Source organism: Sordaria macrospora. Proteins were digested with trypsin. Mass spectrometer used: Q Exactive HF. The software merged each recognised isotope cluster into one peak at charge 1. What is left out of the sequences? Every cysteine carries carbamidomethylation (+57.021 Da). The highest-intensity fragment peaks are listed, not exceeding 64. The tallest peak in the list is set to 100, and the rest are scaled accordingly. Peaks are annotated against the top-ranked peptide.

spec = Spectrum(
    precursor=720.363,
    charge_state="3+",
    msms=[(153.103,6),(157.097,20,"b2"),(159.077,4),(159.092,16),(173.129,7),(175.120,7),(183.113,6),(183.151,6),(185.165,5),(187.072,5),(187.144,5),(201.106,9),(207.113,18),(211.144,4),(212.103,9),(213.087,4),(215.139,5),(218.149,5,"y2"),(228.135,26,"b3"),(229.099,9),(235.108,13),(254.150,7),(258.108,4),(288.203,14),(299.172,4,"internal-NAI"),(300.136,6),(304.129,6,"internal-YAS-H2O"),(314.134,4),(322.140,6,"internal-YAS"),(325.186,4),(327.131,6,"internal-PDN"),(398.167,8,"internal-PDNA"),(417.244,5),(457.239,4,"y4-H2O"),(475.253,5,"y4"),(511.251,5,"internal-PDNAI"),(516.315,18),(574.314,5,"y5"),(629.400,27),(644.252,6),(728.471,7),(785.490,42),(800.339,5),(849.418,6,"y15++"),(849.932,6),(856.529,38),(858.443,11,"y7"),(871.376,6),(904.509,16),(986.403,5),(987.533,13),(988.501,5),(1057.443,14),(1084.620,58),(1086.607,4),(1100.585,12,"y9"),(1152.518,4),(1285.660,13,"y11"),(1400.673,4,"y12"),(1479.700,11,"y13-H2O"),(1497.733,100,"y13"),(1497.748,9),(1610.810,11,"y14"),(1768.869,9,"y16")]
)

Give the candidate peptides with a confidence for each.
GVAYASLPDNAIEHFVEQAK (firm)

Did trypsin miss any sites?
Count: 0.

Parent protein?
Pyruvate carboxylase (SMACR_05967, A0A8S8ZUM7), residues 621 to 640.

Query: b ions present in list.
b2 and b3.

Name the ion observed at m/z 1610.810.
The m/z 1610.810 peak is y14, meaning the last 14 residues (LPDNAIEHFVEQAK), charge 1+.